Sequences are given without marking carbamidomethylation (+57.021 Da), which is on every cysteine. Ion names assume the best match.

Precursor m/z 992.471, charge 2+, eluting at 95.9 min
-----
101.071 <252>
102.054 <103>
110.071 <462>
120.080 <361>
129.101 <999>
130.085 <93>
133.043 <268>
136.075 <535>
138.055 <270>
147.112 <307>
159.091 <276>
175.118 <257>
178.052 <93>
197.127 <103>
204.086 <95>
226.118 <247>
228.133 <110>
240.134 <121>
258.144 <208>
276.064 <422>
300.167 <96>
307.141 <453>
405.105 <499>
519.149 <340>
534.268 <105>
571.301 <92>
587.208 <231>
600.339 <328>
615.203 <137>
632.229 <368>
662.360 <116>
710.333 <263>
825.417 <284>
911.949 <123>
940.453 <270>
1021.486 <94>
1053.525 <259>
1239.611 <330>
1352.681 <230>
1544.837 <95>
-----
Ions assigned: {"147.112": "y1", "307.141": "y2", "534.268": "y4", "662.360": "y5", "825.417": "y6", "940.453": "y7", "1053.525": "y8", "1239.611": "y9", "1352.681": "y10", "276.064": "b2", "405.105": "b3", "519.149": "b4", "632.229": "b5", "129.101": "y1-H2O", "130.085": "y1-NH3", "615.203": "b5-NH3", "133.043": "a1", "228.133": "internal NI", "300.167": "internal LW", "102.054": "imm. E", "136.075": "imm. Y", "159.091": "imm. W"}
ID: CDENILWLDYKNICK (0.99)
Formula: C87H134N22O27S2
Calculated monoisotopic mass: 1982.9230 Da
Share of listed intensity explained: 64%
Backbone bonds with an ion: 12 of 14
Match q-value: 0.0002
Residues whose order the peaks leave open: C1-D2, N12-I13

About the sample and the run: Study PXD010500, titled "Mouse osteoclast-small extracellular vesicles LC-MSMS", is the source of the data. Derived from Mus musculus. Conditions of this sample: strain: RAW264.7; material: small extracellular vesicles from maturing osteoclasts; treatment: RANKL 100 ng/mL and M-CSF 10 ng/mL; medium: alpha-MEM with 10% FBS; extract: 100,000 g pellet, tryptic digest. Cleaved with trypsin. Acquired on Q Exactive.